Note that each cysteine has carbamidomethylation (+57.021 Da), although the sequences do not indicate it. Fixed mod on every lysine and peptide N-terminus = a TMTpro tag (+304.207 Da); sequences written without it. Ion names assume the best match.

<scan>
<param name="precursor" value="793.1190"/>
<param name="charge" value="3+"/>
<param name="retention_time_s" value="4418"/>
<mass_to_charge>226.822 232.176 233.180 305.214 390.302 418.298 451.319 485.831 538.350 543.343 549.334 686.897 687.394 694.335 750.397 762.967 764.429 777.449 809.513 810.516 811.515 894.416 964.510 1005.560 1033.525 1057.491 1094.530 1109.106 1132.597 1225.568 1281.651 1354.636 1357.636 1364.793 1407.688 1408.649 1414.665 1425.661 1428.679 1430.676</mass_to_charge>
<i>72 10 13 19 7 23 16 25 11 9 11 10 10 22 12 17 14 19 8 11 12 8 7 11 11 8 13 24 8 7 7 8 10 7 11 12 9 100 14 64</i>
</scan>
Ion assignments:
tag ion	305.214
a1	390.302
b1	418.298
y1	451.319
y3^2+	485.831
y2	538.350
y4^2+	543.343
b2	549.334
y7^2+	686.897
y7^2+ M+1	687.394
b4	777.449
b6	1005.560
b10	1407.688
Putative IDs:
1. IMIDLDGTEN[+0.9840]KSK (0.99)
Monoisotopic mass: 2376.3392 Da
Explained intensity: 26%
Precursor neutral mass: 2376.335 Da

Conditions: Enzyme used for proteolysis: trypsin. The spectra were recorded on Orbitrap Fusion Lumos.